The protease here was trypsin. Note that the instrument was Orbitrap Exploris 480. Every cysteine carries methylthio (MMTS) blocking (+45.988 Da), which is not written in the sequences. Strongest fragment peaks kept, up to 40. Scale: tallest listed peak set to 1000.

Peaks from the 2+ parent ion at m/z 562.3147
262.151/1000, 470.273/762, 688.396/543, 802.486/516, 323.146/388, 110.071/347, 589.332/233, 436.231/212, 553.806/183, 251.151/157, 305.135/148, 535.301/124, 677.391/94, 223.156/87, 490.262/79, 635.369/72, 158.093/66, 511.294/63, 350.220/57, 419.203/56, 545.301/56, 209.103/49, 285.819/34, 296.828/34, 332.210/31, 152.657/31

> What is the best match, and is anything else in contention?
NAHLVVIN[Deamidated]SR (0.99)

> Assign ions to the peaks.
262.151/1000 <y(2)+>, 470.273/762 <unknown>, 688.396/543 <y(6)+>, 802.486/516 <unknown>, 323.146/388 <b(3)+>, 110.071/347 <H immonium>, 589.332/233 <y(5)+>, 436.231/212 <b(4)+>, 553.806/183 <parent-NH3++>, 251.151/157 <int(HL)>, 305.135/148 <b(3)-H2O+>, 535.301/124 <b(5)+>, 677.391/94 <unknown>, 223.156/87 <int(HL-CO)>, 490.262/79 <y(4)+>, 635.369/72 <unknown>, 158.093/66 <a(2)+>, 511.294/63 <unknown>, 350.220/57 <int(HLV)>, 419.203/56 <b(4)-NH3+>, 545.301/56 <unknown>, 209.103/49 <int(AH)>, 285.819/34 <unknown>, 296.828/34 <unknown>, 332.210/31 <unknown>, 152.657/31 <unknown>

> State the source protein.
C-type lectin domain family 10 member A (CLEC10A, Q8IUN9), residues 213 to 222.

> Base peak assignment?
That's y(2)+ at m/z 262.151, in other words the last 2 residues (SR), charge 1+.

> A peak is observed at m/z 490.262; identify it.
m/z 490.262, ion y(4)+, the last 4 residues (INSR), charge 1+.